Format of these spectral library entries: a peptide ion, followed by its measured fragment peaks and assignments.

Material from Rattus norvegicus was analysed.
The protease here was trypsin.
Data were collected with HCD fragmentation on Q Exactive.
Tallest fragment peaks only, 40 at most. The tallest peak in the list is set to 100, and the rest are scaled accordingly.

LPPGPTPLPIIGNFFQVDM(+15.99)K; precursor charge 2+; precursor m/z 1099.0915
183.149,100 <a2>
211.144,73 <b2>
230.150,26 <y2-CH4SO>
252.135,15 <int PPG>
276.136,12 <y2-H2O>
294.148,72 <y2>
335.171,15
345.177,15 <y3-CH4SO>
353.183,12 <int PGPT>
365.218,12 <b4>
409.175,38 <y3>
444.246,12 <y4-CH4SO>
450.234,21 <int PPGPT>
508.243,20 <y4>
535.321,12 <a6>
545.308,16 <b6-H2O>
563.317,30 <b6>
660.372,26 <b7>
745.461,16 <a8>
773.453,38 <b8>
870.508,15 <b9>
962.023,14 <y18-CH4SO²⁺>
983.593,29 <b10>
994.022,15 <y18²⁺>
1010.549,76 <y19-CH4SO²⁺>
1037.506,15 <y9-CH4SO>
1042.548,69 <y19²⁺>
1067.094,14 <prec-CH4SO²⁺>
1096.675,17 <b11>
1101.504,21 <y9>
1214.592,13 <y10>
1360.728,26 <y12-CH4SO>
1424.725,47 <y12>
1570.867,21 <y14-CH4SO>
1634.864,28 <y14>
1693.884,14
1790.955,17
1923.048,48 <y18-CH4SO>
1925.012,15
1987.011,62
Conf.: 0.99

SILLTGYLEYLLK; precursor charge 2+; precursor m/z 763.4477
147.113,8 <y1>
173.128,96 <a2>
199.180,22 <int IL-CO>
201.123,100 <b2>
215.139,7 <int LT>
227.175,15 <int IL>
243.134,4 <int LE>
260.197,10 <y2>
269.185,7
277.154,4 <int YL>
284.160,5
296.196,5 <b3-H2O>
310.211,4 <int LLT-H2O>
314.207,57 <b3>
322.139,5 <int TGY>
328.222,5 <int LLT>
373.280,8 <y3>
397.243,5
406.198,8 <int YLE>
427.293,4 <b4>
435.223,5 <int LTGY>
536.343,14 <y4>
564.264,5
626.279,4
665.387,10 <y5>
709.317,3
727.323,8
739.368,6
778.469,11 <y6>
812.419,4
822.404,5
840.410,8
935.484,4
941.530,11 <y7>
953.492,7
998.554,37 <y8>
1099.601,56 <y9>
1194.671,3 <y10-H2O>
1212.684,26 <y10>
1325.765,13 <y11>
Conf.: 0.99

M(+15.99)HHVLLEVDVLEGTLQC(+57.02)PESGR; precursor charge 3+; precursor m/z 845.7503
147.113,35
153.138,22
159.092,21
175.119,37 <y1>
181.134,23
185.093,37
201.124,28
203.103,20
209.128,56
272.170,29
284.161,34
300.788,40
456.245,32
469.311,22
545.271,68 <y5>
569.331,22
658.366,22
705.298,59 <y6>
812.423,34
821.429,34
833.350,52 <y7>
875.410,37
876.429,41 <b7>
925.506,29
946.430,27 <y8>
959.487,22
990.428,52
1047.495,31 <y9>
1090.531,39 <b9>
1103.520,79
1104.519,100 <y10>
1181.534,25
1189.604,27 <b10>
1216.574,29
1217.599,22
1233.557,44 <y11>
1317.647,22
1318.644,62
1321.629,35
1332.612,28
Conf.: 0.99